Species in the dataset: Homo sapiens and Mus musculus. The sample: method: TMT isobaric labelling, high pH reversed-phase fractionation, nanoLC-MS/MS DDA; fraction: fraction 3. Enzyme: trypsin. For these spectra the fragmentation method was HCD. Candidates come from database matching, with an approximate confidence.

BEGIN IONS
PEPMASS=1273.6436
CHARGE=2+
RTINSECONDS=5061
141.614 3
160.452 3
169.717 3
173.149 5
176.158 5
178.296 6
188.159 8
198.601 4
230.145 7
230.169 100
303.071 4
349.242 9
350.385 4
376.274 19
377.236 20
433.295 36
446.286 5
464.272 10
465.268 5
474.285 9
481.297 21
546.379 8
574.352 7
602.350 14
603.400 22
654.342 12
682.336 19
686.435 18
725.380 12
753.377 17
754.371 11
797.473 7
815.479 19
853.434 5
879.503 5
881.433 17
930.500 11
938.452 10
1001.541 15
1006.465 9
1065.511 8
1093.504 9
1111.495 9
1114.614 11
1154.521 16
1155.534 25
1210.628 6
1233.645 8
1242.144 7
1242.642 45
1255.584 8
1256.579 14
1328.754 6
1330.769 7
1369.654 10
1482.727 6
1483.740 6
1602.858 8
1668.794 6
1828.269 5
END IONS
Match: [+229.1629]-FSW[+31.9898]AQGTDTILADEM[+15.9949]GLGK[+229.1629]
Confidence: strong, 90%
Modifications: a TMT 6/10/11-plex tag on the N-terminus, dioxidation on W3, oxidation on M15 and a TMT 6/10/11-plex tag on K19 | Chemical formula: C106[13C]8H178N24[15N]2O37S | Theoretical neutral mass: 2545.2776 Da | Precursor mass error: -1.9 ppm | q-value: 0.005
Ion assignments: 376.274 (y1) | 433.295 (y2) | 546.379 (y3) | 603.400 (y4) | 377.236 (b1) | 464.272 (b2) | 682.336 (b3) | 753.377 (b4) | 881.433 (b5) | 938.452 (b6) | 1154.521 (b8) | 1255.584 (b9) | 686.435 (y5-CH4SO) | 815.479 (y6-CH4SO) | 930.500 (y7-CH4SO) | 1001.541 (y8-CH4SO) | 1328.754 (y11-CH4SO) | 349.242 (a1) | 654.342 (a3) | 725.380 (a4) | 853.434 (a5) | 230.169 (tag ion)